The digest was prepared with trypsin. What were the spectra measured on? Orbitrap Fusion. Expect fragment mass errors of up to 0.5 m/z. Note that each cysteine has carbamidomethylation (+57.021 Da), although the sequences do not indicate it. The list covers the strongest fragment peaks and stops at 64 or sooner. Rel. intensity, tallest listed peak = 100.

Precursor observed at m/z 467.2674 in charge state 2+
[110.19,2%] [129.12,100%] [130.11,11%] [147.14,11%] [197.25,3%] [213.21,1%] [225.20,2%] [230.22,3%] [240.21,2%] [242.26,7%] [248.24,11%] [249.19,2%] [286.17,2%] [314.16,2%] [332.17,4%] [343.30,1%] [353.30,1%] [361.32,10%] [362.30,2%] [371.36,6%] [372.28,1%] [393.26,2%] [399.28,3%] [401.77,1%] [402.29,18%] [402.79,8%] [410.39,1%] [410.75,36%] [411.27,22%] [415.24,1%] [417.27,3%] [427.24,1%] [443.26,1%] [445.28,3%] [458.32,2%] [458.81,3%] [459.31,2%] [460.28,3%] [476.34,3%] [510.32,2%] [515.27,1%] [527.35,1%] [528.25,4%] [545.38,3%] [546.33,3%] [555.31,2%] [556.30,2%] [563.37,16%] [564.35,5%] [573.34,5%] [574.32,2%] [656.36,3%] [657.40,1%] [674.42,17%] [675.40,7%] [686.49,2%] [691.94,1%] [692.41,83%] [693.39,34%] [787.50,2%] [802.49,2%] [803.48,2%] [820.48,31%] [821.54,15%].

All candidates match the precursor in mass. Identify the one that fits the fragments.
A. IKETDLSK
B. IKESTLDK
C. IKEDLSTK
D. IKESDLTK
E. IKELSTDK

The answer is D.

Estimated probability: 0.99
Peak identities:
  129.12 y1-H2O+
  147.14 y1+
  225.20 b2-NH3+
  242.26 b2+
  248.24 y2+
  361.32 y3+
  362.30 y3+ M+1
  371.36 b3+
  372.28 b3+ M+1
  410.75 y7++
  476.34 y4+
  546.33 y5-NH3+
  563.37 y5+
  564.35 y5+ M+1
  573.34 b5+
  574.32 b5+ M+1
  674.42 y6-H2O+
  692.41 y6+
  693.39 y6+ M+1
  802.49 y7-H2O+
  820.48 y7+
  821.54 y7+ M+1